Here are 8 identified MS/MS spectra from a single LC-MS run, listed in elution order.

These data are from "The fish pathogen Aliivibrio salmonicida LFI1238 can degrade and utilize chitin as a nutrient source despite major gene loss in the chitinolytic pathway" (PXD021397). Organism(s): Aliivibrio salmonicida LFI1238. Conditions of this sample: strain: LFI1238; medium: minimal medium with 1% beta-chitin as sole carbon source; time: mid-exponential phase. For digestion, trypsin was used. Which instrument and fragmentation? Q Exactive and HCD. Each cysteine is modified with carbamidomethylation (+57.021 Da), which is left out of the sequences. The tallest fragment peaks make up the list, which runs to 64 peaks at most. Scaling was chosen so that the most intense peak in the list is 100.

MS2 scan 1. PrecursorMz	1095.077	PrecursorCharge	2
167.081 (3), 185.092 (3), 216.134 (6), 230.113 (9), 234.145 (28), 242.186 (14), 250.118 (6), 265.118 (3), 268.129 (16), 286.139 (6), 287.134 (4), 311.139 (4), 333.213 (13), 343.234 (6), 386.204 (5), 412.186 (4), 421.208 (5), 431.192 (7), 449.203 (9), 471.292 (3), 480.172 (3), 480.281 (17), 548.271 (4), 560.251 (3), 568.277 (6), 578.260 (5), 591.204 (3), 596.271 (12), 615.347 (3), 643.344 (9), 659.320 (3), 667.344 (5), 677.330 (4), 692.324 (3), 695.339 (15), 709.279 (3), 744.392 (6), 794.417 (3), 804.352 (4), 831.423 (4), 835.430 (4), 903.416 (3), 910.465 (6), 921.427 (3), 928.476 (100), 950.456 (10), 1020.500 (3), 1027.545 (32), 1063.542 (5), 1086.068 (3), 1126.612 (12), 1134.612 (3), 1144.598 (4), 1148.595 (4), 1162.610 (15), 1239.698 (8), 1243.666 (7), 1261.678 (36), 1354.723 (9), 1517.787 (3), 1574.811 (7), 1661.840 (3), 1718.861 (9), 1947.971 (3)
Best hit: LKTQGSGYDLVVPSTYFVSK, 99%
Share of listed intensity explained: 84%
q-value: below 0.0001
Species: Aliivibrio salmonicida
Order not fixed by the main ion series: L1-K2, S19-K20
Interpreted peaks: 167.081 -> PS-H2O internal; 185.092 -> PS internal; 216.134 -> y2-H2O; 230.113 -> TQ internal; 234.145 -> y2; 242.186 -> b2; 265.118 -> TY internal; 268.129 -> PST-H2O internal; 286.139 -> PST internal; 287.134 -> TQG internal; 311.139 -> YF internal; 333.213 -> y3; 343.234 -> b3; 412.186 -> TYF internal; 449.203 -> GYDL internal; 471.292 -> b4; 480.281 -> y4; 596.271 -> PSTYF internal; 615.347 -> b6; 643.344 -> y5; 695.339 -> PSTYFV internal; 744.392 -> y6; 831.423 -> y7; 835.430 -> b8; 910.465 -> y8-H2O; 928.476 -> y8; 950.456 -> b9; 1027.545 -> y9; 1063.542 -> b10; 1086.068 -> precursor-H2O^2; 1126.612 -> y10; 1134.612 -> a11; 1144.598 -> b11-H2O; 1162.610 -> b11; 1239.698 -> y11; 1243.666 -> b12-H2O; 1261.678 -> b12; 1354.723 -> y12; 1517.787 -> y13; 1574.811 -> y14; 1661.840 -> y15; 1718.861 -> y16; 1947.971 -> y18

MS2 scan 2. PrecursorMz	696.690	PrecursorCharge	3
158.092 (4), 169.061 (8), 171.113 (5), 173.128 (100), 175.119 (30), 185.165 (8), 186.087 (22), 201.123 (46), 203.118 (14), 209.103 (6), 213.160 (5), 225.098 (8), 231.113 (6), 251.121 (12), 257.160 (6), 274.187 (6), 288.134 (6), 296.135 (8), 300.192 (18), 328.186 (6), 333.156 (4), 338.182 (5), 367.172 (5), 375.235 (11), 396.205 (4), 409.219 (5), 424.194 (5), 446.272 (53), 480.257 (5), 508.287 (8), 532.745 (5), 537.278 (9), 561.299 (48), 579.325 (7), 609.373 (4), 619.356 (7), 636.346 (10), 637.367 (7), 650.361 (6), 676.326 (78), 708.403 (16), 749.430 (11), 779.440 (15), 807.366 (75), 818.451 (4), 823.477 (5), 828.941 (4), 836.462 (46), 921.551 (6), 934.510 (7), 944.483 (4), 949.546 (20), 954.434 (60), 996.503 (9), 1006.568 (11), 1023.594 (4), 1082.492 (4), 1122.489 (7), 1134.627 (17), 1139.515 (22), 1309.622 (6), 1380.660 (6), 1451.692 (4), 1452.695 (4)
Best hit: SIVLSHAAGIGQFMDDATVR, 99%
Share of listed intensity explained: 85%
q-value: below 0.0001
Species: Aliivibrio salmonicida
Order not fixed by the main ion series: S1-I2, L4-H6
Interpreted peaks: 158.092 -> y1-NH3; 171.113 -> GI internal; 173.128 -> a2; 175.119 -> y1; 185.165 -> IV-CO internal; 186.087 -> GQ internal; 201.123 -> b2; 209.103 -> HA internal; 213.160 -> IV internal; 225.098 -> SH internal; 257.160 -> y2-NH3; 274.187 -> y2; 296.135 -> SHA internal; 300.192 -> b3; 333.156 -> GQF internal; 338.182 -> LSH internal; 367.172 -> SHAA internal; 375.235 -> y3; 409.219 -> LSHA internal; 446.272 -> y4; 532.745 -> y9-H2O^2; 561.299 -> y5; 609.373 -> a6; 619.356 -> b6-H2O; 637.367 -> b6; 676.326 -> y6; 708.403 -> b7; 779.440 -> b8; 807.366 -> y7; 818.451 -> b9-H2O; 836.462 -> b9; 921.551 -> a10; 949.546 -> b10; 954.434 -> y8; 1006.568 -> b11; 1082.492 -> y9; 1122.489 -> y10-NH3; 1134.627 -> b12; 1139.515 -> y10; 1309.622 -> y12; 1380.660 -> y13; 1451.692 -> y14; 1452.695 -> y14 13C

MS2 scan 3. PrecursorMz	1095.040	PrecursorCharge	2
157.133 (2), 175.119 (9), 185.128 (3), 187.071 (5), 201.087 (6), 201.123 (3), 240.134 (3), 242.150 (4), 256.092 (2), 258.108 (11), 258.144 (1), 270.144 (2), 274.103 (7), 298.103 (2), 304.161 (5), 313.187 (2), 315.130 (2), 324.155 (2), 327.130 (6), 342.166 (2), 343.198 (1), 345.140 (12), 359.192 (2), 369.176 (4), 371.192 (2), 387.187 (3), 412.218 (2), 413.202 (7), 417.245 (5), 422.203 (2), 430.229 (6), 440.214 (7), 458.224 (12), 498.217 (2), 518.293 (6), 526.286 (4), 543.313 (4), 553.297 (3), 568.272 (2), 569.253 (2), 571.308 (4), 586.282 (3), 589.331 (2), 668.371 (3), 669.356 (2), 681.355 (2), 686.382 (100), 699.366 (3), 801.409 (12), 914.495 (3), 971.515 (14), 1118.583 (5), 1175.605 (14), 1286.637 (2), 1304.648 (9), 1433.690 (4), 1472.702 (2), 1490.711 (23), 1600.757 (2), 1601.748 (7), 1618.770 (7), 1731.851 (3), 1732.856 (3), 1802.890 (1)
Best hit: LSGEALQGEEGFGIDPATLER, 99%
Share of listed intensity explained: 91%
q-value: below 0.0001
Species: Aliivibrio salmonicida
Order not fixed by the main ion series: L1-S2
Interpreted peaks: 157.133 -> AL-CO internal; 175.119 -> y1; 185.128 -> AL internal; 187.071 -> GE internal; 201.087 -> EA internal; 201.123 -> b2; 240.134 -> b3-H2O; 242.150 -> LQ internal; 256.092 -> SGE-H2O internal; 258.108 -> GEA internal; 258.144 -> b3; 270.144 -> PAT internal; 274.103 -> SGE internal; 304.161 -> y2; 313.187 -> ALQ internal; 315.130 -> QGE internal; 345.140 -> SGEA internal; 359.192 -> a4; 369.176 -> b4-H2O; 371.192 -> GEAL internal; 387.187 -> b4; 417.245 -> y3; 430.229 -> a5; 440.214 -> b5-H2O; 458.224 -> b5; 518.293 -> y4; 543.313 -> a6; 553.297 -> b6-H2O; 571.308 -> b6; 589.331 -> y5; 668.371 -> y6-H2O; 669.356 -> y6-NH3; 681.355 -> b7-H2O; 686.382 -> y6; 699.366 -> b7; 801.409 -> y7; 914.495 -> y8; 971.515 -> y9; 1118.583 -> y10; 1175.605 -> y11; 1286.637 -> y12-H2O; 1304.648 -> y12; 1433.690 -> y13; 1472.702 -> y14-H2O; 1490.711 -> y14; 1600.757 -> b16; 1601.748 -> y15-NH3; 1618.770 -> y15; 1731.851 -> y16; 1732.856 -> y16 13C; 1802.890 -> y17

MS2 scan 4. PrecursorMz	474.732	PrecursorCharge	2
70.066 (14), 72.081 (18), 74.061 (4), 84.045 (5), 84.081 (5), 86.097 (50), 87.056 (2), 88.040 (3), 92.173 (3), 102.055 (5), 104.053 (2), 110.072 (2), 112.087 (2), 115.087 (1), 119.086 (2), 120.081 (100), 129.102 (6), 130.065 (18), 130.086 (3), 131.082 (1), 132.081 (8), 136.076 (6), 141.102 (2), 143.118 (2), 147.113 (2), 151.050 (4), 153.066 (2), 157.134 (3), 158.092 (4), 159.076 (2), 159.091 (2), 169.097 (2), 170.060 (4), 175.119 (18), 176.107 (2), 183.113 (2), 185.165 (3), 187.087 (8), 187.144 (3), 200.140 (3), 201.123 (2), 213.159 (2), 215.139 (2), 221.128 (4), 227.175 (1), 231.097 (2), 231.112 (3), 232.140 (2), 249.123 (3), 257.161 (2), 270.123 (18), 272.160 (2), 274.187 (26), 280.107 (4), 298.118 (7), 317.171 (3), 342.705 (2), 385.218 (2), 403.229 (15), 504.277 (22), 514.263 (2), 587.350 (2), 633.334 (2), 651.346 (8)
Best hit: [Gln->pyro-Glu]-QWFTEVR, 99%
Share of listed intensity explained: 60%
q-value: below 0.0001
Species: Aliivibrio salmonicida
Order not fixed by the main ion series: Q1-W2
Interpreted peaks: 72.081 -> V immonium; 74.061 -> T immonium; 84.045 -> a1; 102.055 -> E immonium; 112.087 -> R-NH3 immonium; 120.081 -> F immonium; 158.092 -> y1-NH3; 159.091 -> W immonium; 175.119 -> y1; 221.128 -> FT-CO internal; 231.097 -> TE internal; 231.112 -> FT-H2O internal; 249.123 -> FT internal; 257.161 -> y2-NH3; 270.123 -> a2; 274.187 -> y2; 280.107 -> b2-H2O; 298.118 -> b2; 317.171 -> y5-H2O^2; 385.218 -> y3-H2O; 403.229 -> y3; 504.277 -> y4; 633.334 -> y5-H2O; 651.346 -> y5

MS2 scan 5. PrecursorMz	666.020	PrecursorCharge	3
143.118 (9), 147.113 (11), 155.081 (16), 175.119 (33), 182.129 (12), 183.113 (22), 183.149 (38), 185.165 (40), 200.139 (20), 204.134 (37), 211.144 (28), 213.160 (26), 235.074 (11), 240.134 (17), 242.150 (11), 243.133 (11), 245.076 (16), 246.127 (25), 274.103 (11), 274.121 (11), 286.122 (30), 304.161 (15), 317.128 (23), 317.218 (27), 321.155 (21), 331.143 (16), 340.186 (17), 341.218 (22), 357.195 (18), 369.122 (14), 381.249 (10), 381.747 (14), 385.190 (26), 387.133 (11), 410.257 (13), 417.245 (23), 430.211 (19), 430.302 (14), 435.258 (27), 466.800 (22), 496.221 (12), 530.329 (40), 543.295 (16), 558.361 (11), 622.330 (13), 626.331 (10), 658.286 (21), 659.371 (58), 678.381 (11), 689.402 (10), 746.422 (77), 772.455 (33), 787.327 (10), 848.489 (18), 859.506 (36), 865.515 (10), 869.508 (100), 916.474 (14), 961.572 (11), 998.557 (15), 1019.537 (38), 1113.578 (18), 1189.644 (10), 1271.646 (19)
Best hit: VIQPGMVSADEPLELIER, 99%
Share of listed intensity explained: 40%
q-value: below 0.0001
Species: Aliivibrio salmonicida
Order not fixed by the main ion series: V1-I2, P4-M6, S8-A9
Interpreted peaks: 175.119 -> y1; 185.165 -> a2; 213.160 -> b2; 274.103 -> SAD internal; 286.122 -> PGM internal; 304.161 -> y2; 340.186 -> EPL internal; 341.218 -> b3; 385.190 -> PGMV internal; 417.245 -> y3; 435.258 -> y7^2; 530.329 -> y4; 626.331 -> b6; 659.371 -> y5; 772.455 -> y6; 869.508 -> y7; 998.557 -> y8; 1113.578 -> y9; 1271.646 -> y11
Likely also present: QVEKPLLGICLGMQLLGK/3 at m/z 666.38, with 147.113 -> y1; 204.134 -> y2; 317.218 -> y3; 430.302 -> y4; 558.361 -> y5; 689.402 -> y6; 746.422 -> y7; 859.506 -> y8; 865.515 -> b8; 1019.537 -> y9; 1189.644 -> y11

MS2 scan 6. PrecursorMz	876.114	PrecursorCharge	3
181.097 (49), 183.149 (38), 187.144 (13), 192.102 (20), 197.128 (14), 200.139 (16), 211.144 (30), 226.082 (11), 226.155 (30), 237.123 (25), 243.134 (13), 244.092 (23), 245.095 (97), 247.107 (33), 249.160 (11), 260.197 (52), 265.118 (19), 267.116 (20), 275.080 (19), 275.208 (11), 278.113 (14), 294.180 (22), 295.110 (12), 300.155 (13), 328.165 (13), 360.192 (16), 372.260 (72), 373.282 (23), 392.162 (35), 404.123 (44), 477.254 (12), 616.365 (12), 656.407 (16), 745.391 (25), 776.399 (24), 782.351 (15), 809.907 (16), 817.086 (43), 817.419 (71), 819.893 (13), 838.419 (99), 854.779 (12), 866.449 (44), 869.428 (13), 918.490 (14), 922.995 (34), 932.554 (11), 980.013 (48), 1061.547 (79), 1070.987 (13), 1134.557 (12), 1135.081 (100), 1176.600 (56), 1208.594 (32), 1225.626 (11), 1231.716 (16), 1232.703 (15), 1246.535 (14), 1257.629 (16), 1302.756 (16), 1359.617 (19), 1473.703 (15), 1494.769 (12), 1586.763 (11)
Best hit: LPM[Oxidation]FYNLLESERELVCNELIK, 99%
Share of listed intensity explained: 49%
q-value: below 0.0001
Species: Aliivibrio salmonicida
Order not fixed by the main ion series: S10-E13, L14-V15, N17-E18, I20-K21
Interpreted peaks: 183.149 -> a2; 187.144 -> y3^2; 211.144 -> b2; 260.197 -> y2; 294.180 -> b3-CH4SO; 373.282 -> y3; 392.162 -> PM[Oxidation]F internal; 404.123 -> CNE internal; 616.365 -> y5; 745.391 -> y12^2; 776.399 -> y6; 782.351 -> b6; 809.907 -> y13^2; 819.893 -> b13^2; 838.419 -> y20^3; 854.779 -> precursor-CH4SO^3; 866.449 -> y14^2; 922.995 -> y15^2; 980.013 -> y16^2; 1061.547 -> y17^2; 1135.081 -> y18^2; 1176.600 -> y19-CH4SO^2; 1208.594 -> y19^2

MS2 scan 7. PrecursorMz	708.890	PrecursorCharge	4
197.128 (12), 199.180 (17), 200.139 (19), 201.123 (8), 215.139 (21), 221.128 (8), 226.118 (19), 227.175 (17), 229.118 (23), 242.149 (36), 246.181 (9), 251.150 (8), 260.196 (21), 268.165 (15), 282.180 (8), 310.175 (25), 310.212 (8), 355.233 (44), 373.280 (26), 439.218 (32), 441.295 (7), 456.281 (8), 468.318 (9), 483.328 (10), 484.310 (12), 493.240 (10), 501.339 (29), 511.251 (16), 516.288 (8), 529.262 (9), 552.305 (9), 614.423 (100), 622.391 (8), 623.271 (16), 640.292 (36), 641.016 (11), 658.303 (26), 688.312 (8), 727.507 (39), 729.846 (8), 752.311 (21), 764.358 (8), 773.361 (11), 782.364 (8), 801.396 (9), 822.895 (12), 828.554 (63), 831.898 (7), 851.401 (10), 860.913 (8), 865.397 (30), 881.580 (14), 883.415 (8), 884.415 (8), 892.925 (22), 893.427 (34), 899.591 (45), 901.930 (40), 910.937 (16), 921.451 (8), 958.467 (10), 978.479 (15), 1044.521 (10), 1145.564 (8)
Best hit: EAAKEEPQLDDLHSVGTIATILQLLK, 99%
Share of listed intensity explained: 75%
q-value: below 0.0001
Species: Aliivibrio salmonicida
Order not fixed by the main ion series: E1-E5, P7-Q8, L9-S14, G16-T17, L25-K26
Interpreted peaks: 197.128 -> TI-H2O internal; 199.180 -> IL-CO internal; 200.139 -> AK internal; 201.123 -> LD-CO internal; 215.139 -> TI internal; 226.118 -> PQ internal; 227.175 -> IL internal; 229.118 -> LD internal; 242.149 -> QL internal; 251.150 -> LH internal; 260.196 -> y2; 355.233 -> ILQ internal; 373.280 -> y3; 441.295 -> y8-H2O^2; 456.281 -> TILQ internal; 468.318 -> ILQL internal; 483.328 -> y4-H2O; 484.310 -> y4-NH3; 501.339 -> y4; 511.251 -> b5-H2O; 529.262 -> b5; 614.423 -> y5; 640.292 -> b6-H2O; 658.303 -> b6; 727.507 -> y6; 729.846 -> b13-H2O^2; 773.361 -> b14-H2O^2; 782.364 -> b14^2; 822.895 -> b15-H2O^2; 828.554 -> y7; 831.898 -> b15^2; 851.401 -> b16-H2O^2; 865.397 -> b8-H2O; 881.580 -> y8-H2O; 883.415 -> b8; 884.415 -> b8 13C; 899.591 -> y8; 901.930 -> b17-H2O^2; 910.937 -> b17^2; 958.467 -> b18-H2O^2; 978.479 -> b9-H2O; 1044.521 -> b20-H2O^2

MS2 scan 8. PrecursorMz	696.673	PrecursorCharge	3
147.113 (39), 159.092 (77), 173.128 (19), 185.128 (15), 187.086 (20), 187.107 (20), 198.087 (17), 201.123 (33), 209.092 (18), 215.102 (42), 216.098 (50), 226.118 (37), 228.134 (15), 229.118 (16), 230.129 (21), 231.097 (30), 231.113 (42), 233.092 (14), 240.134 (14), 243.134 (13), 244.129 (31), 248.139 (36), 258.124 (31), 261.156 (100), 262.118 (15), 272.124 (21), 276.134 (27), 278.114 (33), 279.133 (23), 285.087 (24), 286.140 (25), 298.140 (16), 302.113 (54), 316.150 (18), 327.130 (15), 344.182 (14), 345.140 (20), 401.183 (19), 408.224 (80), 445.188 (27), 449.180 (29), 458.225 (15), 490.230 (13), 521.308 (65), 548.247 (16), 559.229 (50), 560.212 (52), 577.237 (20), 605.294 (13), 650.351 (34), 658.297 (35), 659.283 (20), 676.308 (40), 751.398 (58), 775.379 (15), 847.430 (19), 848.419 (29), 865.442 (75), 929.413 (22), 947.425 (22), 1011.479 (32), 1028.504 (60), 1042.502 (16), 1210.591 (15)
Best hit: QFWDVVDGLYNTELFNK, 99%
Share of listed intensity explained: 80%
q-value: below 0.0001
Species: Aliivibrio salmonicida
Order not fixed by the main ion series: Q1-F2, W3-D4, D7-G8
Interpreted peaks: 147.113 -> y1; 159.092 -> W immonium; 187.107 -> DV-CO internal; 198.087 -> NT-H2O internal; 215.102 -> DV internal; 216.098 -> NT internal; 231.097 -> TE internal; 243.134 -> EL internal; 244.129 -> y2-NH3; 248.139 -> a2; 258.124 -> b2-H2O; 261.156 -> y2; 262.118 -> FN internal; 272.124 -> VDG internal; 276.134 -> b2; 278.114 -> YN internal; 286.140 -> DGL internal; 302.113 -> WD internal; 327.130 -> NTE-H2O internal; 344.182 -> TEL internal; 345.140 -> NTE internal; 401.183 -> WDV internal; 408.224 -> y3; 445.188 -> b3-NH3; 449.180 -> FWD internal; 458.225 -> NTEL internal; 521.308 -> y4; 548.247 -> FWDV internal; 559.229 -> b4-H2O; 560.212 -> b4-NH3; 577.237 -> b4; 650.351 -> y5; 658.297 -> b5-H2O; 659.283 -> b5-NH3; 676.308 -> b5; 751.398 -> y6; 775.379 -> b6; 847.430 -> y7-H2O; 848.419 -> y7-NH3; 865.442 -> y7; 929.413 -> b8-H2O; 947.425 -> b8; 1011.479 -> y8-NH3; 1028.504 -> y8; 1042.502 -> b9-H2O